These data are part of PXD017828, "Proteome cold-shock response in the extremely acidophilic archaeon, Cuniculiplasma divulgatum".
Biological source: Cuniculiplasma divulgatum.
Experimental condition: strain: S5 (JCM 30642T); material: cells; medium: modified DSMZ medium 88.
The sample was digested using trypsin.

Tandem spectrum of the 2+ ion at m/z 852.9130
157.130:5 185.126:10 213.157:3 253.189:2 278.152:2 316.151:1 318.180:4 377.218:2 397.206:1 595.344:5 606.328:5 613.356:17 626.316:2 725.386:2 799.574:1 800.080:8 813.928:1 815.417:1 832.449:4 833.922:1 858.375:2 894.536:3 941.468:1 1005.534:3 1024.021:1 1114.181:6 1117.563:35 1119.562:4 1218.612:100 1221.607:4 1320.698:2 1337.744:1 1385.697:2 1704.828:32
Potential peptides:
* SMTGGEDVIYLGTFSK [tentative]
Marked peaks: y7 815.417 | y13 1385.697